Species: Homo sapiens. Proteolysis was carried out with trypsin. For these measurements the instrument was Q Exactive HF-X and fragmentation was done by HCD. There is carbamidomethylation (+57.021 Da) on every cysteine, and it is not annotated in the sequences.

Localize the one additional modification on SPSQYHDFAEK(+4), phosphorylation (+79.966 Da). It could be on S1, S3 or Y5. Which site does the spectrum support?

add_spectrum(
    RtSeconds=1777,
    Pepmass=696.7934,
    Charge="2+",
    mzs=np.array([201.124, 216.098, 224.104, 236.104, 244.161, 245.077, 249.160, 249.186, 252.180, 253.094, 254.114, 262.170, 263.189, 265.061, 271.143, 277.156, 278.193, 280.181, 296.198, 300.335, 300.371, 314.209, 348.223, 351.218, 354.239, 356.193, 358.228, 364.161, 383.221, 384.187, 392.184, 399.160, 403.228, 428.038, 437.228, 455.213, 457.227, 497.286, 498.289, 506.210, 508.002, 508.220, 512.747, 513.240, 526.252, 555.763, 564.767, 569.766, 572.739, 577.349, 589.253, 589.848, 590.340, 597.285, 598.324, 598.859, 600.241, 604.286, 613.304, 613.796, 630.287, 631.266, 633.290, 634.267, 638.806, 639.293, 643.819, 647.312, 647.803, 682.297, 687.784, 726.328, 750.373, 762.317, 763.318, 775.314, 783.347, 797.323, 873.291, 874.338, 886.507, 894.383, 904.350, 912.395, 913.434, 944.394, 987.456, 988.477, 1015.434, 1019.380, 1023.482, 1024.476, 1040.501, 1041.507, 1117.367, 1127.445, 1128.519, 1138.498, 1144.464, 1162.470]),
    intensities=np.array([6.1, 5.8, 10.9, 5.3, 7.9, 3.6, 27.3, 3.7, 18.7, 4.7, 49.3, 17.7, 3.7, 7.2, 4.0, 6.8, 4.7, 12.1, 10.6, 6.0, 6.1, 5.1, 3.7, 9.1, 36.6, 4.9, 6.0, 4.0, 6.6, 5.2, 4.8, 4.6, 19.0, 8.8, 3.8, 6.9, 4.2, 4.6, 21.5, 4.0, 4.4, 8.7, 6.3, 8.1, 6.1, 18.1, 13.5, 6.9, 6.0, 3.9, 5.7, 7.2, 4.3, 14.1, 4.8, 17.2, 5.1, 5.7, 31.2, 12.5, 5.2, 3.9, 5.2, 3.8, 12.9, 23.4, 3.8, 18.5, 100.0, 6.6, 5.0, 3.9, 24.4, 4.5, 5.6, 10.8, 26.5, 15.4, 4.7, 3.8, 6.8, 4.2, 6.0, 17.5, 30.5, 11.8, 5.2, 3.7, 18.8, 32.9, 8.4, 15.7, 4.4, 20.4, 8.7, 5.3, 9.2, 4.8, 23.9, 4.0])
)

b2 at 265.061, y9(2+) at 564.767 and y9 at 1128.519 will fit S1 but will not fit S3. S1 accounts for y9(2+) at 564.767, y7 at 913.434 and y8 at 1041.507, which Y5 cannot do. The modification is placed on S1, which gives S(ph)PSQYHDFAEK(+4).

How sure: 0.85
Runners-up: SPS(ph)QYHDFAEK(+4), 0.15
Peak assignments (best match):
ion	m/z
y2	280.18
y3	351.22
y4	498.29
y5	613.30
y6	750.37
y7	913.43
y7(2+)	457.23
y8	1041.51
y9	1128.52
y9(2+)	564.77
b2	265.06
y2-H2O	262.17
y8-H2O	1023.48
y8-NH3	1024.48
y8-NH3(2+)	512.75
y9-H2O(2+)	555.76
y10-H2O(2+)	604.29
b3-H3PO4	254.11
b6-H3PO4	682.30
b7-H3PO4	797.32
b7-H3PO4(2+)	399.16
b8-H3PO4	944.39
b9-H3PO4	1015.43
b9-H3PO4(2+)	508.22
b10-H3PO4	1144.46
b10-H3PO4(2+)	572.74
precursor-H3PO4(2+)	647.80
precursor-H2O(2+)	687.78
int(SQ)	216.10
int(HD)	253.09